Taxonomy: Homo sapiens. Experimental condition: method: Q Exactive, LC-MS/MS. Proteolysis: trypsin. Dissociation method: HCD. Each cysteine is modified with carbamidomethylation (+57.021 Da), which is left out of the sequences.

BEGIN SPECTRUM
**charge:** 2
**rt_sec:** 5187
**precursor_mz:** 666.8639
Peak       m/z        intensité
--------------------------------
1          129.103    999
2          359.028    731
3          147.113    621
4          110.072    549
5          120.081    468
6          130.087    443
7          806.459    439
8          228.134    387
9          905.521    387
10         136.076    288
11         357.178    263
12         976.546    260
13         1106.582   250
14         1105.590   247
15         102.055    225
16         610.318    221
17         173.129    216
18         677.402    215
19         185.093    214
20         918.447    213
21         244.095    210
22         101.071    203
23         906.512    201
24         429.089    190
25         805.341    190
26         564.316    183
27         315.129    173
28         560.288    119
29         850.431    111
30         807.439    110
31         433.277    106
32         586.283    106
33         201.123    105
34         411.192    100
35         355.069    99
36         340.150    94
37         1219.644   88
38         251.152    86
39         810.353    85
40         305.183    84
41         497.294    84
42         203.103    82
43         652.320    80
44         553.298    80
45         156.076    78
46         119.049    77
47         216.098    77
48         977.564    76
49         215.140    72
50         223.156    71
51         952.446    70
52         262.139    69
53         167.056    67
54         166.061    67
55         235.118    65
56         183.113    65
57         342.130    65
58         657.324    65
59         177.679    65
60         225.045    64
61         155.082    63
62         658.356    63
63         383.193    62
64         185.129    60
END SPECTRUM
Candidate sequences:
* INEAVELMKTGK 99%
Formula: C57H101N15O19S | Monoisotopic mass: 1331.7119 Da | Matched intensity: 44% | Cleavages seen: 9 of 11 | From protein: Alcohol dehydrogenase 6 (ADH6, P28332) | Location: 356-367 | Organism: Homo sapiens | Order taken from the database: V5-E6, T10-G11
Peak labels:
102.055	E immonium
129.103	y1-H2O
130.087	y1-NH3
147.113	y1
228.134	b2
305.183	y3
315.129	internal-NEA
340.150	b3-NH3
357.178	b3
411.192	b4-NH3
433.277	y4
553.298	y10 2+
564.316	y5
610.318	y11 2+
658.356	parent-NH3 2+
677.402	y6
905.521	y8
976.546	y9
1105.590	y10
1219.644	y11